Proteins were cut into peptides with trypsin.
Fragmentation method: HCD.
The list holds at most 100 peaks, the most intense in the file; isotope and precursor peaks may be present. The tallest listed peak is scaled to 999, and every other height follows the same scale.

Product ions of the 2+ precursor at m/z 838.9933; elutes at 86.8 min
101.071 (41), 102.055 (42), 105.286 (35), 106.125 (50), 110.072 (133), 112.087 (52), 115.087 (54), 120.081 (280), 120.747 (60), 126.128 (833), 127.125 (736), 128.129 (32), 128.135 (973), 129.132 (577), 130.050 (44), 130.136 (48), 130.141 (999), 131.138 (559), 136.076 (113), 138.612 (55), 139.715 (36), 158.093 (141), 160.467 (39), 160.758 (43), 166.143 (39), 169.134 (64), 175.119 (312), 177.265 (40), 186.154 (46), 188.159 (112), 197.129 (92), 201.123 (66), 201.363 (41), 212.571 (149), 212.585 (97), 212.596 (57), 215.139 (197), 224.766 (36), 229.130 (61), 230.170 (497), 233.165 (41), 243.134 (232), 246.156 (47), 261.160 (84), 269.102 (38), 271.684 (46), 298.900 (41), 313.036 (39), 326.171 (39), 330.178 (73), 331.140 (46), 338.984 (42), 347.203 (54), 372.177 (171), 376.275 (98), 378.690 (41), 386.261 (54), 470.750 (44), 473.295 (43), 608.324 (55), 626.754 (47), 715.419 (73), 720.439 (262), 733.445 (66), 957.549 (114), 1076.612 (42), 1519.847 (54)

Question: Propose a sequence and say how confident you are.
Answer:
1. IEEIK[TMT6plex]DFLLTAR [almost certain]

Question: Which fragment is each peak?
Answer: 175.119 y1, 246.156 y2, 347.203 y3, 720.439 y6, 243.134 b2, 372.177 b3, 957.549 b6, 158.093 y1-NH3, 229.130 y2-NH3, 330.178 y3-NH3, 215.139 a2, 715.419 internal EIK[TMT6plex]D, 733.445 internal IK[TMT6plex]DF, 102.055 imm(E), 112.087 imm(R-NH3), 120.081 imm(F), 230.170 tag ion, 126.128 tag reporter, 127.125 tag reporter, 128.129 tag reporter, 128.135 tag reporter, 129.132 tag reporter, 130.136 tag reporter, 130.141 tag reporter, 131.138 tag reporter